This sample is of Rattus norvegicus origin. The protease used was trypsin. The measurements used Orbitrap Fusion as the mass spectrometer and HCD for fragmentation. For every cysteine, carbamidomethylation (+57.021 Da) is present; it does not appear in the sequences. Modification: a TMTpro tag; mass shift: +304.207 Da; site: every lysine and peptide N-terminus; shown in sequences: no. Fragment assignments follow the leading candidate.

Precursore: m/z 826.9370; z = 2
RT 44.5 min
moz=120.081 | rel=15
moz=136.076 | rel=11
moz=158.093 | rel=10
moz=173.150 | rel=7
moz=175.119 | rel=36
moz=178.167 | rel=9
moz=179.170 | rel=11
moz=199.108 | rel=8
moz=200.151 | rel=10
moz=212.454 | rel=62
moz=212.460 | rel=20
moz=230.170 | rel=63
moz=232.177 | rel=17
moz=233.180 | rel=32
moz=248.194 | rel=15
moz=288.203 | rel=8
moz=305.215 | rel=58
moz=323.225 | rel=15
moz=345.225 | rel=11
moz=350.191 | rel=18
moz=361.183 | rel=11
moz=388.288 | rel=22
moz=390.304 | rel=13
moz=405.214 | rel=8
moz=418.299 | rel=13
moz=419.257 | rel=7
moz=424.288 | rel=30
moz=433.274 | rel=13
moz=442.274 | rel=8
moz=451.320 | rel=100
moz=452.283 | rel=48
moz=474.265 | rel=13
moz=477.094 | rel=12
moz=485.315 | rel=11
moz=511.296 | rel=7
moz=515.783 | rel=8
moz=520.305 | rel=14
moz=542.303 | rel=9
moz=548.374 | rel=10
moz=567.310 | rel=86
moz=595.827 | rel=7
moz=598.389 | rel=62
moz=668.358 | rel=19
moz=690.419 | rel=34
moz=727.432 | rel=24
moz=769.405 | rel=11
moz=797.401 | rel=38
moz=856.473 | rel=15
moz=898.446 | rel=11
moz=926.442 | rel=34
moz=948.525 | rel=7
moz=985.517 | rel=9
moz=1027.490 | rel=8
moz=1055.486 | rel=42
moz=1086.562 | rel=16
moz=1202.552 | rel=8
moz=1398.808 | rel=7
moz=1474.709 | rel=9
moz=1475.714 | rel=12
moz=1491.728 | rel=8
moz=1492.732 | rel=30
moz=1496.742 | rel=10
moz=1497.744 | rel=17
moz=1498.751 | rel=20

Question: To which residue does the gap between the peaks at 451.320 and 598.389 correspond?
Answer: A gap of 147.069 fits phenylalanine (F), residue mass 147.068.

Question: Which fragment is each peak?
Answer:
* 451.320 = y1+ +K
* 598.389 = y2+ +F
* 727.432 = y3+ +E
* 856.473 = y4+ +E
* 985.517 = y5+ +E
* 1086.562 = y6+ +T
* 452.283 = b1+ +F
* 567.310 = b2+ +D
* 668.358 = b3+ +T
* 797.401 = b4+ +E
* 926.442 = b5+ +E
* 1055.486 = b6+ +E
* 1202.552 = b7+ +F
* 424.288 = a1+
* 769.405 = a4+
* 898.446 = a5+
* 1027.490 = a6+
* 120.081 = imm F
* 305.215 = cleaved tag

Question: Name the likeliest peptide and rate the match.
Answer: FDTEEEFK
Chance of being right: 0.99
Close rivals: none close

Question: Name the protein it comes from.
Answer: Arginine--tRNA ligase, cytoplasmic (Rars1, P40329), residues 280 to 287.

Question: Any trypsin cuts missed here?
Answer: No site was missed.

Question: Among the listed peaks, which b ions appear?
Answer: b1, b2, b3, b4, b5, b6 and b7.

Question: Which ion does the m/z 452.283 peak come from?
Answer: The peak at m/z 452.283 belongs to b1+, i.e. the first residue (F), charge 1+.